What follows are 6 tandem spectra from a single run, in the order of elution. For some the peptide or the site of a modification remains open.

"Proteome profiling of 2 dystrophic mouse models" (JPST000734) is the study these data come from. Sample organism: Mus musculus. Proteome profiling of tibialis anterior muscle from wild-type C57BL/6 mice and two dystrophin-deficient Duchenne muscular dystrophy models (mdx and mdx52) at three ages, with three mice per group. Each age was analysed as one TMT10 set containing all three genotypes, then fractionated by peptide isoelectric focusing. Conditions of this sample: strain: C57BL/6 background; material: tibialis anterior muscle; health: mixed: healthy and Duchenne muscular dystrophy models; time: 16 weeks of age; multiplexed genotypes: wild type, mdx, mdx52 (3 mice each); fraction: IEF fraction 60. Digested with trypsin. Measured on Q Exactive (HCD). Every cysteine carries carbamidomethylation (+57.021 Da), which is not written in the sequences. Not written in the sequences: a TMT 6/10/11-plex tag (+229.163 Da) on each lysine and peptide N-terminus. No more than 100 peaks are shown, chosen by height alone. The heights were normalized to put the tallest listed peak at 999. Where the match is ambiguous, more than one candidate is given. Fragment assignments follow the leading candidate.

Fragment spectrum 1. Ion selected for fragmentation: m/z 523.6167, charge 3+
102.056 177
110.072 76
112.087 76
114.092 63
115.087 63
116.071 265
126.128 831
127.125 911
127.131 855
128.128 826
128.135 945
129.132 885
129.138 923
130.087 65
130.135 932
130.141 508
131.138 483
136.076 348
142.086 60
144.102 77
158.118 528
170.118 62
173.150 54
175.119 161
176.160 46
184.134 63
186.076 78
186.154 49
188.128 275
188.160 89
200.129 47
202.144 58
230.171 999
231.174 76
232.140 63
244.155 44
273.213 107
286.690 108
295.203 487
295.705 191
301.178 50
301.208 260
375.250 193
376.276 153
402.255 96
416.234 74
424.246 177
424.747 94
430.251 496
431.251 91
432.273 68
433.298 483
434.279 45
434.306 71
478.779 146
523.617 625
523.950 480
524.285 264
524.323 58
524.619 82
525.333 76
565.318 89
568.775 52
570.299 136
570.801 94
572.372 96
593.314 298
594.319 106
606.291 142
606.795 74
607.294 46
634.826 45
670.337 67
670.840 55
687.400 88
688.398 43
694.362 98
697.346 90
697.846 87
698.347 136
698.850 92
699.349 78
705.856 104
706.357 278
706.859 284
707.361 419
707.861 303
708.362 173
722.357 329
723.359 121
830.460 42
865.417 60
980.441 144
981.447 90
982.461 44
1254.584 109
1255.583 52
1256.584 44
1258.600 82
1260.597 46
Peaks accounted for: 376.276 = y(1) +K, 433.298 = y(2) +G, 295.203 = y(3)++ +R, 424.246 = y(5)++ +E[Methyl]D, 570.299 = y(7)++ +YE, 634.826 = y(8)++ +E, 301.208 = b(1) +A, 430.251 = b(2) +E, 593.314 = b(3) +Y, 722.357 = b(4) +E, 865.417 = b(5) +E[Methyl], 980.441 = b(6) +D, 568.775 = b(7)++ +R, 572.372 = y(3)-NH3, 286.690 = y(3)-NH3++, 687.400 = y(4)-NH3, 830.460 = y(5)-NH3, 273.213 = a(1), 402.255 = a(2), 565.318 = a(3), 694.362 = a(4), 523.617 = prec+++, 102.056 = E immonium, 112.087 = R-NH3 immonium, 136.076 = Y immonium, 230.171 = intact tag, 126.128 = tag reporter, 127.125 = tag reporter, 127.131 = tag reporter, 128.128 = tag reporter, 128.135 = tag reporter, 129.132 = tag reporter, 129.138 = tag reporter, 130.135 = tag reporter, 130.141 = tag reporter, 131.138 = tag reporter, 231.174 = intact tag M+1, 295.705 = y(3)++ M+1, 424.747 = y(5)++ M+1, 431.251 = b(2) M+1, 523.950 = prec+++ M+1, 524.285 = prec+++ M+2, 524.619 = prec+++ M+3, 570.801 = y(7)++ M+1, 594.319 = b(3) M+1, 688.398 = y(4)-NH3 M+1, 723.359 = b(4) M+1, 981.447 = b(6) M+1
Rank 1: AEYEE[Methyl]DRGK
Conf.: 90%

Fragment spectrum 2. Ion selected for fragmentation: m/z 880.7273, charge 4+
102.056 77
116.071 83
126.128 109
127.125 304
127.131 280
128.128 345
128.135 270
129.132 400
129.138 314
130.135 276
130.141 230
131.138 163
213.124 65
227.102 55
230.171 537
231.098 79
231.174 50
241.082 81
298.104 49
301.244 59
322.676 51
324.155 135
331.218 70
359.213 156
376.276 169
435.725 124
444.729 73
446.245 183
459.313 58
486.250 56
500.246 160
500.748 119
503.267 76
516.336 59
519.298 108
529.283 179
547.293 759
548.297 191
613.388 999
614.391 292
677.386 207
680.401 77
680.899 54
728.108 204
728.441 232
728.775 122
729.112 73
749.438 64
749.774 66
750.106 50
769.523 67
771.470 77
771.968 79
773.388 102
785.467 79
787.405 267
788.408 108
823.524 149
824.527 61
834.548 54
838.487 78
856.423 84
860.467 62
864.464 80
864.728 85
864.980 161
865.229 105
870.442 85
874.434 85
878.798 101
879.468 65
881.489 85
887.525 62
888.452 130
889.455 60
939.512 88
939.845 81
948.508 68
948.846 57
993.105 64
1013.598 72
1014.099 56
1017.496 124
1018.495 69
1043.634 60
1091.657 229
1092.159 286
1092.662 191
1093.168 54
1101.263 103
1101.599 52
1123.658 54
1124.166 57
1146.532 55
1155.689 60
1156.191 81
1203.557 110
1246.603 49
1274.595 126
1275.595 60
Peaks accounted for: 376.276 = y(1) +K, 677.386 = y(4) +P[Oxidation]GM, 887.525 = y(6) +PI, 1123.658 = y(14)++, 749.438 = y(14)+++, 359.213 = b(1) +E, 446.245 = b(2) +S, 547.293 = b(3) +T, 787.405 = b(5) +PE[Methyl], 888.452 = b(6) +T, 1017.496 = b(7) +E, 1146.532 = b(8) +E, 1203.557 = b(9) +G, 1274.595 = b(10) +A, 948.508 = b(20)+++, 529.283 = b(3)-H2O, 870.442 = b(6)-H2O, 331.218 = a(1), 519.298 = a(3), 1246.603 = a(10), 102.056 = E immonium, 230.171 = intact tag, 126.128 = tag reporter, 127.125 = tag reporter, 127.131 = tag reporter, 128.128 = tag reporter, 128.135 = tag reporter, 129.132 = tag reporter, 129.138 = tag reporter, 130.135 = tag reporter, 130.141 = tag reporter, 131.138 = tag reporter, 231.174 = intact tag M+1, 548.297 = b(3) M+1, 749.774 = y(14)+++ M+1, 750.106 = y(14)+++ M+2, 788.408 = b(5) M+1, 889.455 = b(6) M+1, 948.846 = b(20)+++ M+1, 1018.495 = b(7) M+1, 1124.166 = y(14)++ M+1, 1275.595 = b(10) M+1
Rank 1: ESTPE[Methyl]TEEGAPTTSEEKKPIP[Oxidation]GMK
Conf.: 45%
Close rivals: ESTPE[Methyl]TEEGAPTTSEEKKPIPGM[Oxidation]K - 40%
The peaks do not settle the modification site.

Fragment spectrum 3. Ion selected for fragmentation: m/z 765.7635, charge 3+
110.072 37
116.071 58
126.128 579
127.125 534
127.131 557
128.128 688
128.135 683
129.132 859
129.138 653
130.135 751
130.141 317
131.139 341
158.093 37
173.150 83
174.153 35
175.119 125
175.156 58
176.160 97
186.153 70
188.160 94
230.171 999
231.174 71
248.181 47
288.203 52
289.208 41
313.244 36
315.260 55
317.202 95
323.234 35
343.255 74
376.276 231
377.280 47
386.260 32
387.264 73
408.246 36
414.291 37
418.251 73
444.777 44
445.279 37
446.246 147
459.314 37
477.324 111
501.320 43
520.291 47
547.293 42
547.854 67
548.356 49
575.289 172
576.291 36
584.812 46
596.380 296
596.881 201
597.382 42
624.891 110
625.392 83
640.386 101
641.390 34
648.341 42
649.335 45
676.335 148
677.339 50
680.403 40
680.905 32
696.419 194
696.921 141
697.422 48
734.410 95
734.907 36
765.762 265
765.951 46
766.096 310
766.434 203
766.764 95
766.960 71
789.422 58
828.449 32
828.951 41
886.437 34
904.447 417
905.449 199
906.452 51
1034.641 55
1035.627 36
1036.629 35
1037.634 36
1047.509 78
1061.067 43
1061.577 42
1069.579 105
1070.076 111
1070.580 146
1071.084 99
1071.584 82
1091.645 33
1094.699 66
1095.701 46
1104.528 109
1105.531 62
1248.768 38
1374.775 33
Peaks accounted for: 376.276 = y(1) +K, 477.324 = y(2) +T, 640.386 = y(3) +Y, 1094.699 = y(5) +PK, 547.854 = y(5)++, 596.380 = y(6)++ +P, 1248.768 = y(7) +G, 624.891 = y(7)++, 696.419 = y(8)++ +E[Methyl], 317.202 = b(1) +S, 446.246 = b(2) +E, 575.289 = b(3) +E, 676.335 = b(4) +T, 789.422 = b(5) +L, 904.447 = b(6) +D, 1047.509 = b(7) +E[Methyl], 1104.528 = b(8) +G, 828.449 = b(11)++ +PPK, 459.314 = y(2)-H2O, 886.437 = b(6)-H2O, 418.251 = a(2), 547.293 = a(3), 648.341 = a(4), 765.762 = prec+++, 230.171 = intact tag, 126.128 = tag reporter, 127.125 = tag reporter, 127.131 = tag reporter, 128.128 = tag reporter, 128.135 = tag reporter, 129.132 = tag reporter, 129.138 = tag reporter, 130.135 = tag reporter, 130.141 = tag reporter, 131.139 = tag reporter, 231.174 = intact tag M+1, 377.280 = y(1) M+1, 548.356 = y(5)++ M+1, 576.291 = b(3) M+1, 596.881 = y(6)++ M+1, 597.382 = y(6)++ M+2, 625.392 = y(7)++ M+1, 641.390 = y(3) M+1, 677.339 = b(4) M+1, 696.921 = y(8)++ M+1, 697.422 = y(8)++ M+2, 766.096 = prec+++ M+1, 766.434 = prec+++ M+2, 766.764 = prec+++ M+3, 828.951 = b(11)++ M+1, 905.449 = b(6) M+1, 906.452 = b(6) M+2, 1095.701 = y(5) M+1, 1105.531 = b(8) M+1
Rank 1: SEETLDE[Methyl]GPPKYTK
Conf.: 90%

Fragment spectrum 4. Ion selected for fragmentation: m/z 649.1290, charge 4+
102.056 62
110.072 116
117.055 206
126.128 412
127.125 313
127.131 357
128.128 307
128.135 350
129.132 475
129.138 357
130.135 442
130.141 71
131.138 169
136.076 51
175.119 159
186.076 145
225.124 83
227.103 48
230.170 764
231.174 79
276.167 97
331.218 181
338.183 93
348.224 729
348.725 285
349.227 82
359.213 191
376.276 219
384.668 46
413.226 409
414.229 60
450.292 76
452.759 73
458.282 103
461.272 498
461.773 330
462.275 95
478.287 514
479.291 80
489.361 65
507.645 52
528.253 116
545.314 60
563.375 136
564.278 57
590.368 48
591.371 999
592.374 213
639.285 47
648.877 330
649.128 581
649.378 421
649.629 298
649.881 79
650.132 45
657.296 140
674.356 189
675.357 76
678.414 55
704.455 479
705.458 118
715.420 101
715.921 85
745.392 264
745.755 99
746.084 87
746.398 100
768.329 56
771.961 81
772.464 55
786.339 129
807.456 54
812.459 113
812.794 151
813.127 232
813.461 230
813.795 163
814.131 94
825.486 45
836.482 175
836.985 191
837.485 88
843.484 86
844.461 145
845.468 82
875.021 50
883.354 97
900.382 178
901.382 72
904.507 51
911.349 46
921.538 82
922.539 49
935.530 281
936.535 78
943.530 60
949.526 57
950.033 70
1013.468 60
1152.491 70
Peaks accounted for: 376.276 = y(1) +K, 348.224 = y(3)++ +YR, 921.538 = y(5) +PE, 461.272 = y(5)++, 507.645 = y(8)+++ +KLE, 825.486 = y(9)++ +E, 875.021 = y(10)++ +V, 359.213 = b(1) +E, 458.282 = b(2) +V, 545.314 = b(3) +S, 674.356 = b(4) +E, 745.392 = b(5) +A, 844.461 = b(6) +V, 943.530 = b(7) +V, 715.420 = b(9)++ +EK, 771.961 = b(10)++ +L, 836.482 = b(11)++ +E, 949.526 = b(13)++ +PE, 678.414 = y(3)-NH3, 807.456 = y(4)-NH3, 904.507 = y(5)-NH3, 452.759 = y(5)-NH3++, 331.218 = a(1), 648.877 = prec++++, 102.056 = E immonium, 136.076 = Y immonium, 230.170 = intact tag, 126.128 = tag reporter, 127.125 = tag reporter, 127.131 = tag reporter, 128.128 = tag reporter, 128.135 = tag reporter, 129.132 = tag reporter, 129.138 = tag reporter, 130.135 = tag reporter, 130.141 = tag reporter, 131.138 = tag reporter, 231.174 = intact tag M+1, 348.725 = y(3)++ M+1, 349.227 = y(3)++ M+2, 461.773 = y(5)++ M+1, 462.275 = y(5)++ M+2, 649.128 = prec++++ M+1, 649.378 = prec++++ M+2, 649.629 = prec++++ M+3, 675.357 = b(4) M+1, 715.921 = b(9)++ M+1, 746.398 = b(5) M+1, 772.464 = b(10)++ M+1, 836.985 = b(11)++ M+1, 837.485 = b(11)++ M+2, 845.468 = b(6) M+1, 922.539 = y(5) M+1, 950.033 = b(13)++ M+1
Rank 1: EVSEAVVEKLEPEYRK via the M+1 peak
Conf.: 99%

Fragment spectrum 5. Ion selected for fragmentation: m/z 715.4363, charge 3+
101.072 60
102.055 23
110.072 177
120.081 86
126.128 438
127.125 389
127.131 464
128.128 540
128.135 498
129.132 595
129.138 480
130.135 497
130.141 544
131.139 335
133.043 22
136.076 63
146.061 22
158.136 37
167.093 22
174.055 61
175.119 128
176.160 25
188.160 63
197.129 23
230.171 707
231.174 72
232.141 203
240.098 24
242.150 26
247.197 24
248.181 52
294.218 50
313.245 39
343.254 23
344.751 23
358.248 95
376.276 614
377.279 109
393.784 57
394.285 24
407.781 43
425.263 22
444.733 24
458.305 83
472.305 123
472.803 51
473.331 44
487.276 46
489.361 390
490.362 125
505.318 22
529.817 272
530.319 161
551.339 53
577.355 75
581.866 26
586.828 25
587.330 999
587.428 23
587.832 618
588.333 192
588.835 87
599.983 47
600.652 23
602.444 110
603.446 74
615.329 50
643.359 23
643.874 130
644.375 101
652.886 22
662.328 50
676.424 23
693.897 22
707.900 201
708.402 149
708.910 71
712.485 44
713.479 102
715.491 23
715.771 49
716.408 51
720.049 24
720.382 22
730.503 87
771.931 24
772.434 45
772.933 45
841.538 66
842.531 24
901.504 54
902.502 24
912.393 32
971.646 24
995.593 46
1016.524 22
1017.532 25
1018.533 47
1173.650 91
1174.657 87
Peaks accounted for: 376.276 = y(1) +K, 489.361 = y(2) +L, 602.444 = y(3) +L, 730.503 = y(4) +Q, 971.646 = y(6) +IQ, 587.428 = b(1) +K, 294.218 = b(1)++, 358.248 = b(2)++ +Q, 407.781 = b(3)++ +V, 472.305 = b(4)++ +E, 529.817 = b(5)++ +D, 1173.650 = b(6) +D, 587.330 = b(6)++, 643.874 = b(7)++ +I, 707.900 = b(8)++ +Q, 771.931 = b(9)++ +Q, 713.479 = y(4)-NH3, 841.538 = y(5)-NH3, 242.150 = internal-IQ, 101.072 = Q immonium, 102.055 = E immonium, 230.171 = intact tag, 126.128 = tag reporter, 127.125 = tag reporter, 127.131 = tag reporter, 128.128 = tag reporter, 128.135 = tag reporter, 129.132 = tag reporter, 129.138 = tag reporter, 130.135 = tag reporter, 130.141 = tag reporter, 131.139 = tag reporter, 231.174 = intact tag M+1, 377.279 = y(1) M+1, 472.803 = b(4)++ M+1, 490.362 = y(2) M+1, 530.319 = b(5)++ M+1, 587.832 = b(6)++ M+1, 588.333 = b(6)++ M+2, 588.835 = b(6)++ M+3, 603.446 = y(3) M+1, 644.375 = b(7)++ M+1, 708.402 = b(8)++ M+1, 708.910 = b(8)++ M+2, 772.434 = b(9)++ M+1, 772.933 = b(9)++ M+2, 1174.657 = b(6) M+1
Rank 1: KQVEDDIQQLLK
Conf.: 99%

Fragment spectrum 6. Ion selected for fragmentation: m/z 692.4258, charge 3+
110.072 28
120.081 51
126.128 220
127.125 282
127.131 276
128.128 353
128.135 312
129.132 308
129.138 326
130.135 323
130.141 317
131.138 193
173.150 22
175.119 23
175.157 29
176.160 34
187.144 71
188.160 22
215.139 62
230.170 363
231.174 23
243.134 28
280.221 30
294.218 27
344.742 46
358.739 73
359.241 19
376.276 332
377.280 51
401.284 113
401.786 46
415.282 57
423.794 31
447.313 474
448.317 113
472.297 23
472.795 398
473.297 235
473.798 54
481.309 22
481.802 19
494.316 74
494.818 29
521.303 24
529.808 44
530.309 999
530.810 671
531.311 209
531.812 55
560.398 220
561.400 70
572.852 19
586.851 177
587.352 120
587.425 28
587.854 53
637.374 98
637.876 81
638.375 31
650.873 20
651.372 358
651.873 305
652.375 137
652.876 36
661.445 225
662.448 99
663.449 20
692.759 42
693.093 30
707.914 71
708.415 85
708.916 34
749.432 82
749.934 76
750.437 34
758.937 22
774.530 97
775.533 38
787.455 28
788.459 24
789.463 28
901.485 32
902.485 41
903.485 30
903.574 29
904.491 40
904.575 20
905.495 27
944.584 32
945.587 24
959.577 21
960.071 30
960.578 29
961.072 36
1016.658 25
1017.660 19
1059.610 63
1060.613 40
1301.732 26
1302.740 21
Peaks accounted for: no assignments
Rank 1: no reliable match